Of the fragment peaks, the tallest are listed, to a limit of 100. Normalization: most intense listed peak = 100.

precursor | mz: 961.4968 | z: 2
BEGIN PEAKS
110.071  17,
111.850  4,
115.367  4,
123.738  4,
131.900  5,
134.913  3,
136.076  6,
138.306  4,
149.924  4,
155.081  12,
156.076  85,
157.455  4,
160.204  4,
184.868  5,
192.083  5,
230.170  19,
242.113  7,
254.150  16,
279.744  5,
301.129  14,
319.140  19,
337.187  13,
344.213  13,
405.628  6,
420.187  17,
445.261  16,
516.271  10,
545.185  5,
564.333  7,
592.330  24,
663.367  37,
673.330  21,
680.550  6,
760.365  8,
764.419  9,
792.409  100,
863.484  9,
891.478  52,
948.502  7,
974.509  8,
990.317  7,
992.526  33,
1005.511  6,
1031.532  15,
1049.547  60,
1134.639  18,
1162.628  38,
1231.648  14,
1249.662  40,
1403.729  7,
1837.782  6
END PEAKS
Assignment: (+229.16)-NTFAEVTGLSPGVTYH - 0.99
Modified residues: a TMT 6/10/11-plex tag on the N-terminus; Molecular formula: C84[13C]4H133N20[15N]O27; Calculated monoisotopic mass: 1920.9784 Da; Mass error: +0.3 ppm; Share of listed intensity explained: 85%; Bond coverage: 14 of 15; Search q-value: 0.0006; Measured neutral mass: 1920.979 Da; Cleavage: one end was not made by the enzyme; Order taken from the database: P11-G12
Fragment ions:
| m/z | ion |
|---|---|
| 110.071 | imm. H |
| 136.076 | imm. Y |
| 155.081 | PG internal |
| 156.076 | y1 |
| 230.170 | tag ion |
| 242.113 | SPG internal |
| 254.150 | PGV internal |
| 301.129 | y2-H2O |
| 319.140 | y2 |
| 344.213 | b1 |
| 420.187 | y3 |
| 445.261 | b2 |
| 564.333 | a3 |
| 592.330 | b3 |
| 663.367 | b4 |
| 673.330 | y6 |
| 760.365 | y7 |
| 764.419 | a5 |
| 792.409 | b5 |
| 863.484 | a6 |
| 891.478 | b6 |
| 974.509 | b7-H2O |
| 992.526 | b7 |
| 1049.547 | b8 |
| 1134.639 | a9 |
| 1162.628 | b9 |
| 1231.648 | b10-H2O |
| 1249.662 | b10 |
| 1403.729 | b12 |

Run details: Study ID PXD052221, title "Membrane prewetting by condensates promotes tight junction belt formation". The origin of the sample is Canis lupus familiaris. Experimental condition: strain: MDCK-II. The protease used was trypsin. Analysis was carried out on Orbitrap Fusion Lumos.